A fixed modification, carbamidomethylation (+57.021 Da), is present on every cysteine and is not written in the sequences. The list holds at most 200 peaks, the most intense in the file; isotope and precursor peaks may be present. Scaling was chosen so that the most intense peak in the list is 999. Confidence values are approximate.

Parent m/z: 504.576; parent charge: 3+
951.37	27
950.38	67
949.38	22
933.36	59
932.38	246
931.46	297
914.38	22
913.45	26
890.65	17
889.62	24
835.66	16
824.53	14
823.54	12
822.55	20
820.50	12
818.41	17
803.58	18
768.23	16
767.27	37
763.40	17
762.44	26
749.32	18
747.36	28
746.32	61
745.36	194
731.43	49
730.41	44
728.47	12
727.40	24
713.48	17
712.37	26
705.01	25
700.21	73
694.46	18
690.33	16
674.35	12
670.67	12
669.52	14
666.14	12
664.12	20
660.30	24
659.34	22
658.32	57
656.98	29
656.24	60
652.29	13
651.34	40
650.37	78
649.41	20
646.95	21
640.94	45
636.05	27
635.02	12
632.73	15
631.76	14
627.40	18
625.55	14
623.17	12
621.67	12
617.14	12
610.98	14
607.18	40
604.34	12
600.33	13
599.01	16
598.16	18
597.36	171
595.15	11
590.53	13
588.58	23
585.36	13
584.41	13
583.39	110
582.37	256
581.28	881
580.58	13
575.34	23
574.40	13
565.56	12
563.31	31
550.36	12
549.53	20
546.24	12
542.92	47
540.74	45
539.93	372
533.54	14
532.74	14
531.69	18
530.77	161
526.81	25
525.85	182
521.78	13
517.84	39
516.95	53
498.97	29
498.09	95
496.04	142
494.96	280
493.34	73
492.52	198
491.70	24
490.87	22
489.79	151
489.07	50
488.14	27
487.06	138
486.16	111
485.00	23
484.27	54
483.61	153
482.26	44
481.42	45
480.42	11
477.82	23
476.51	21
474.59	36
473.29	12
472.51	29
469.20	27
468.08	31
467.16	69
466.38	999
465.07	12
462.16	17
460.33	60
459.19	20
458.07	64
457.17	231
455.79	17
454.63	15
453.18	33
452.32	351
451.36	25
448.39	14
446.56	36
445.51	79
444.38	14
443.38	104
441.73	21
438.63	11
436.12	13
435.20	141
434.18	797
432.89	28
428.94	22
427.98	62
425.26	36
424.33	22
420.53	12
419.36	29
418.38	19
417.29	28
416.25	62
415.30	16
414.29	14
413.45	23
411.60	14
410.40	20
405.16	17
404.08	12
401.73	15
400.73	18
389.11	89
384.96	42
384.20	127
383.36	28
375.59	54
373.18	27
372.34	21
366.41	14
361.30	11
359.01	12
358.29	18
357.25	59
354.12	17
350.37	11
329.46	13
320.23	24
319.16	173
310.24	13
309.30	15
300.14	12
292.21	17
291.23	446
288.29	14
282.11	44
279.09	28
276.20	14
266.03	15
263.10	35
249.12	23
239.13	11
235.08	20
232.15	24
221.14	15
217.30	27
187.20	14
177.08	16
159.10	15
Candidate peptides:
1. KLSVDDSWFDSGR | very high, 99%
Modifications: none; Molecular formula: C66H98N18O23; Calculated monoisotopic mass: 1510.7052 Da; Intensity explained: 46%; Backbone bonds with an ion: 6 of 12; Observed mass: 1510.706 Da; Order taken from the database: K1-D6, G12-R13
Annotated peaks: 232.15 = y2; 319.16 = y3; 434.18 = y4; 581.28 = y5; 291.23 = y5++; 767.27 = y6; 384.20 = y6++; 658.32 = b6; 745.36 = b7; 931.46 = b8; 466.38 = b8++; 539.93 = b9++; 597.36 = b10++; 457.17 = b8-H2O++; 530.77 = b9-H2O++; 435.20 = y4 M+1; 582.37 = y5 M+1; 659.34 = b6 M+1; 746.32 = b7 M+1; 768.23 = y6 M+1

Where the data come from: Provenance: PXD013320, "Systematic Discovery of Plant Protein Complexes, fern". The sample derives from Ceratopteris richardii. Frozen fronds powdered, extracted in Tris/NaCl/NP40 buffer, fractionated by SEC (BioSep SEC-s4000), SP3 bead digestion with trypsin, C18 desalting, Orbitrap Fusion data-dependent CID, 75 min gradient. Sample conditions: run type: fraction series; material: frond extract; extract: native extract, size exclusion chromatography. Digestion protease: trypsin. Source instrument: Orbitrap Fusion. The fragment scans are low resolution (about ±0.5 m/z).